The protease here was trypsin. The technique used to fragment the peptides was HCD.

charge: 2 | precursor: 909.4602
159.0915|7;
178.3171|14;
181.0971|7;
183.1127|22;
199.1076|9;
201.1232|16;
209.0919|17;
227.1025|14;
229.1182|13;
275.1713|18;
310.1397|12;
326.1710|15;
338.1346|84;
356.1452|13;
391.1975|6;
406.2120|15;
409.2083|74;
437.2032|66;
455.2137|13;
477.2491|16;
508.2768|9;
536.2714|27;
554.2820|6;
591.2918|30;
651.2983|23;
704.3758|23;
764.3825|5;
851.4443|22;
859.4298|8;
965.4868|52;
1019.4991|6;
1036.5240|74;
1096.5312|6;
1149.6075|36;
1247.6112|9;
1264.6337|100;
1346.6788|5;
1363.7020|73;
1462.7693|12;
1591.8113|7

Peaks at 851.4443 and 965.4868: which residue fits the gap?
A gap of 114.0425 fits asparagine (N), residue mass 114.0429.

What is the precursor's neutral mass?
Neutral mass: 1816.906 Da; formula: (m/z − 1.00728) × 2.

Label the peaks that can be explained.
275.1713 is y3 | 406.2120 is y4 | 477.2491 is y5 | 591.2918 is y6 | 704.3758 is y7 | 851.4443 is y8 | 965.4868 is y9 | 1036.5240 is y10 | 1149.6075 is y11 | 1264.6337 is y12 | 1363.7020 is y13 | 1462.7693 is y14 | 1591.8113 is y15 | 227.1025 is b2 | 356.1452 is b3 | 455.2137 is b4 | 554.2820 is b5 | 201.1232 is y2-NH3 | 1019.4991 is y10-NH3 | 1247.6112 is y12-NH3 | 1346.6788 is y13-NH3 | 209.0919 is b2-H2O | 338.1346 is b3-H2O | 437.2032 is b4-H2O | 536.2714 is b5-H2O | 651.2983 is b6-H2O | 764.3825 is b7-H2O | 1096.5312 is b10-H2O | 199.1076 is a2 | 229.1182 is int(EV) | 326.1710 is int(PEV)

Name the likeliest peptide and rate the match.
EPEVVDLANFLNAMGAK
Estimated probability: 0.99

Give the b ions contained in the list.
b2, b3, b4 and b5.

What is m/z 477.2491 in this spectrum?
m/z 477.2491: y5, the last 5 residues (AMGAK), charge 1+.

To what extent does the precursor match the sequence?
The calculated m/z comes out at 909.4587, for an error of +1.6 ppm.